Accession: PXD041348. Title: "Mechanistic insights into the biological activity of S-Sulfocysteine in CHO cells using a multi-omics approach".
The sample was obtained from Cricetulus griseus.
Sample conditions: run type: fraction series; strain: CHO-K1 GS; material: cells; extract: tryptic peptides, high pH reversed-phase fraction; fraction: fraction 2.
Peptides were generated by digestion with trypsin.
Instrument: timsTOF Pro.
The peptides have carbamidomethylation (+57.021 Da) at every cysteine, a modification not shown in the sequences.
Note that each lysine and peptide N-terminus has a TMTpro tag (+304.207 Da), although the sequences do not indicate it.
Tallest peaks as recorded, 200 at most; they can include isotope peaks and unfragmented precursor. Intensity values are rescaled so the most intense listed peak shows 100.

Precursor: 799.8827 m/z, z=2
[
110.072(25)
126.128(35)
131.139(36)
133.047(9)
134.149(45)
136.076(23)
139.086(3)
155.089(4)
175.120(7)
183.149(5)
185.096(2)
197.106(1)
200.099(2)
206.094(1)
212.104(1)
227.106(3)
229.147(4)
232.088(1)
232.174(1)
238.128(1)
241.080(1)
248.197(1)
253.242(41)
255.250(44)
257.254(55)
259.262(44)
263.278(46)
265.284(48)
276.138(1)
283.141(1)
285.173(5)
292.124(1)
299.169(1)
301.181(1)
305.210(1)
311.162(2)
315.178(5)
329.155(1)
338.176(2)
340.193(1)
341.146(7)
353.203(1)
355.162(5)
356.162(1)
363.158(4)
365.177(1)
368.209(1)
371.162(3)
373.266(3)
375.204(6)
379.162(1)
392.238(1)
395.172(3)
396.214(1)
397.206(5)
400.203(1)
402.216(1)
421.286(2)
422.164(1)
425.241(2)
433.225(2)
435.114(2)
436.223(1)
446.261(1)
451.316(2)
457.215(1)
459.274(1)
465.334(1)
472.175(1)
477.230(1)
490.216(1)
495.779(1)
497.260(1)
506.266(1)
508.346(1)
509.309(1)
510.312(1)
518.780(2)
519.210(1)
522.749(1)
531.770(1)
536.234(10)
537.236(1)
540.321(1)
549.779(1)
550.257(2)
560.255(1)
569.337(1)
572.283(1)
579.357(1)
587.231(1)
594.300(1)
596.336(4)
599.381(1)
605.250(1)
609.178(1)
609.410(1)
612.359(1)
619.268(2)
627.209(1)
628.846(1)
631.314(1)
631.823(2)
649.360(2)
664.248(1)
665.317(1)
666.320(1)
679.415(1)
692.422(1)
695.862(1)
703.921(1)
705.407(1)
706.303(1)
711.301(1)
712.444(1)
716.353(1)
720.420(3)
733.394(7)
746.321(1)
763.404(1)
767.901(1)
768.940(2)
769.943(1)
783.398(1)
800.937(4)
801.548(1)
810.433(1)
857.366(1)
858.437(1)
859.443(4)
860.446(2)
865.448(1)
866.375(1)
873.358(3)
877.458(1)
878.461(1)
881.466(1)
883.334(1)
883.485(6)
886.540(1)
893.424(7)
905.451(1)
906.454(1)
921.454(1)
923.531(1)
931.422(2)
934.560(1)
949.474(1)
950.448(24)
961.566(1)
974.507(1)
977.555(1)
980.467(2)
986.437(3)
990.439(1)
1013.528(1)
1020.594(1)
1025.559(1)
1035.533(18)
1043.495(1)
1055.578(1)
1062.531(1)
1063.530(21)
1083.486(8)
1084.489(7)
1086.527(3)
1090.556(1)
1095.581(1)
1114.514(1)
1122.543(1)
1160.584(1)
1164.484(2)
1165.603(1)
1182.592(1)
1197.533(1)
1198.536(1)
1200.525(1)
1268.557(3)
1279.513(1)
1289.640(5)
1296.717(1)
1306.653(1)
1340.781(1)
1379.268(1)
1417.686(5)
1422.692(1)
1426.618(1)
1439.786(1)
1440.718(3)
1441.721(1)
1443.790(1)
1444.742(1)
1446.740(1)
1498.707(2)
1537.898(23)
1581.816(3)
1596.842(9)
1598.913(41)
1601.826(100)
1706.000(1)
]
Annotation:
ion	m/z
y4	536.234
y7	866.375
b2	509.309
b3	596.336
b4	733.394
b5	893.424
b6	950.448
b7	1063.530
b8	1160.584
b10	1417.686
y4-NH3	519.210
y5-H2O	631.314
a7	1035.533
immonium H	110.072
immonium Y	136.076
reporter ion	126.128
reporter ion	131.139
reporter ion	134.149
b2 isotope	510.312
y4 isotope	537.236
Possible sequences:
- FGSHCGIPEQY	fair, 70%